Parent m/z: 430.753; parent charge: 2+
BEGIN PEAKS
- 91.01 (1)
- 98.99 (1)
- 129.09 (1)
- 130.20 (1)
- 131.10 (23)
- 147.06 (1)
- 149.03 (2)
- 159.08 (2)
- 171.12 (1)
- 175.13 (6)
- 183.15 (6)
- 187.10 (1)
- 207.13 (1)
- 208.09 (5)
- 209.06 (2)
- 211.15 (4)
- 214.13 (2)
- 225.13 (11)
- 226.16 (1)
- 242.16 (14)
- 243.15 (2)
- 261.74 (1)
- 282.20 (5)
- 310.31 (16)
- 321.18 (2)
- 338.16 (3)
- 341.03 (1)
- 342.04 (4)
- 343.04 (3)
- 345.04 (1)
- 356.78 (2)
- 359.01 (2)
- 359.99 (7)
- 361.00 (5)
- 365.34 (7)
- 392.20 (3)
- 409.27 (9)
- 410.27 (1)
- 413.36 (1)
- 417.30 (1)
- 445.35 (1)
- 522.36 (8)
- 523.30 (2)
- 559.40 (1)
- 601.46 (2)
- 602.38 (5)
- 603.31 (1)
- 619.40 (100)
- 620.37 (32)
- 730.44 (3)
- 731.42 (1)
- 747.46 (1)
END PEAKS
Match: IQPLAYR (confidence 0.99)
Modifications: none
Chemical formula: C40H65N11O10
Theoretical neutral mass: 859.4916 Da
Intensity explained: 67%
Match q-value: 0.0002
From protein: Replication-associated recombination protein A (Ccel_1936, B8I3E1)
Precursor neutral mass: 859.491 Da
Order not shown by the fragments: I1-Q2
Peak identities:
  175.13 y1
  225.13 b2-NH3
  242.16 b2
  310.31 y5^2+
  338.16 y2
  392.20 y3-NH3
  409.27 y3
  410.27 y3 13C
  522.36 y4
  523.30 b5
  602.38 y5-NH3
  603.31 y5-NH3 13C
  619.40 y5
  620.37 y5 13C
  730.44 y6-NH3
  731.42 y6-NH3 13C

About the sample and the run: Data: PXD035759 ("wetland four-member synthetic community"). The sample: organism: Ruminiclostridium cellulolyticum + Desulfovibrio vulgaris + Methanospirillum hungatei + Methanosaeta concilii; strain: H10 + Hildenborough + JF-1 + GP6; material: cells (quad-culture cell pellet); medium: modified VM medium with 10 g/L cellulose. Proteins were cut into peptides with trypsin. Fragmentation by HCD; spectra measured on LTQ Orbitrap Elite. Low-resolution MS/MS; allow 0.5 m/z on fragment masses.